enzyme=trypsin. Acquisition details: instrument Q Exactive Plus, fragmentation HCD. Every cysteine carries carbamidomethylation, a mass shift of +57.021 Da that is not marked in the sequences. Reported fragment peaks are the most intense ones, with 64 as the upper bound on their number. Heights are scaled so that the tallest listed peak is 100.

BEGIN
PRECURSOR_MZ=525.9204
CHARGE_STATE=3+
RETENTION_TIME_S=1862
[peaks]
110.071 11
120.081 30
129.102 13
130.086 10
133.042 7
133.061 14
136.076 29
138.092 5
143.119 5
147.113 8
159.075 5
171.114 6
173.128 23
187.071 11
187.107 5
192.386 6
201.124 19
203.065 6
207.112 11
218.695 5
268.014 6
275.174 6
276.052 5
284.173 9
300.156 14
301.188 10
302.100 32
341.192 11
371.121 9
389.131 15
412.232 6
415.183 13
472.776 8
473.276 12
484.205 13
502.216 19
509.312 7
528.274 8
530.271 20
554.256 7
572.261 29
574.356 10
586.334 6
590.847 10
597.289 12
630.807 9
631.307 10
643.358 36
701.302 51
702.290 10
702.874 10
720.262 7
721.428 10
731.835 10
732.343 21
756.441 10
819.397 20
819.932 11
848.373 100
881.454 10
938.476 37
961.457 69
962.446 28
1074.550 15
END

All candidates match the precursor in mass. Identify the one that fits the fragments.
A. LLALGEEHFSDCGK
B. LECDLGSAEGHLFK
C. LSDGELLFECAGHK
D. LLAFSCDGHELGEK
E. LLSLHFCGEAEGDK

Candidate C. b and y ions that find a matching peak: 2 for A, 2 for B, 13 for C, 2 for D and 2 for E.

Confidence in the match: 99%
Assignments: y1+ at 147.11 | y2+ at 284.17 | y3+ at 341.19 | y4+ at 412.23 | y5+ at 572.26 | y6+ at 701.30 | y7+ at 848.37 | y8+ at 961.46 | y9+ at 1074.55 | y11++ at 630.81 | y13++ at 731.84 | b2+ at 201.12 | b5+ at 502.22 | y1-H2O+ at 129.10 | y1-NH3+ at 130.09 | b5-H2O+ at 484.21 | b6-H2O+ at 597.29 | a2+ at 173.13 | int GE-CO at 159.08 | int GE at 187.07 | int SD at 203.07 | int GEL at 300.16 | int DGE at 302.10 | int SDGE at 389.13 | int DGEL at 415.18 | immonium H at 110.07 | immonium F at 120.08 | immonium C(cam) at 133.04 | y11++ isotope at 631.31